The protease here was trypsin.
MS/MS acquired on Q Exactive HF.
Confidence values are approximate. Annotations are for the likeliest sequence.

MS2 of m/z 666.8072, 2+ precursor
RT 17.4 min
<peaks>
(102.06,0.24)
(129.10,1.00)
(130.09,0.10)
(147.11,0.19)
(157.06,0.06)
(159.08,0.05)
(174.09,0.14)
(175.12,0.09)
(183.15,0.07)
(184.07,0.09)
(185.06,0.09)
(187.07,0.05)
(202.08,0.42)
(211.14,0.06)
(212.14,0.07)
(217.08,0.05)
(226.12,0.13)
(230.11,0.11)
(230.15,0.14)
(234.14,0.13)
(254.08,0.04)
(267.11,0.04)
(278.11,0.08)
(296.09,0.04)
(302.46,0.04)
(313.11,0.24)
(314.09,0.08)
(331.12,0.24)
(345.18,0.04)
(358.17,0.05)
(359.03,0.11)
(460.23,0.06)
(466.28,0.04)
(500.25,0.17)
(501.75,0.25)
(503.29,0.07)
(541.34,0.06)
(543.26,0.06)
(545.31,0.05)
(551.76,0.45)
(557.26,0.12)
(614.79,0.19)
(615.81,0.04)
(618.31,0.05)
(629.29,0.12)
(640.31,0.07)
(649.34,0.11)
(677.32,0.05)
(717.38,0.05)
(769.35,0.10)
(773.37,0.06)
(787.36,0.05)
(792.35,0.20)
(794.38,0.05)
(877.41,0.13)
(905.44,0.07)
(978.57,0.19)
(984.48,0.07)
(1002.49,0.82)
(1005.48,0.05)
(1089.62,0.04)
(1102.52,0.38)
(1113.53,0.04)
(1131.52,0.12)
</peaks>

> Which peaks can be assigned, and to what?
147.11 [y1], 234.14 [y2], 500.25 [y4], 629.29 [y5], 792.35 [y6], 905.44 [y7], 1002.49 [y8], 501.75 [y8²⁺], 1131.52 [y9], 202.08 [b2], 331.12 [b3], 129.10 [y1-H2O], 130.09 [y1-NH3], 345.18 [y3-H2O], 984.48 [y8-H2O], 557.26 [y9-H2O²⁺], 184.07 [b2-H2O], 185.06 [b2-NH3], 313.11 [b3-H2O], 314.09 [b3-NH3], 174.09 [a2], 183.15 [internal PL-CO], 211.14 [internal PL], 217.08 [internal SE], 267.11 [internal EH], 543.26 [internal LYEH], 640.31 [internal PLYEH], 769.35 [internal PLYEHE], 102.06 [imm. E]

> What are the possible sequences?
NSEPLYEHESK - 99%

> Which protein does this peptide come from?
WD repeat-containing protein 7 (A0A7M7QLB4), residues 205 to 215 (shared; other genes: 14).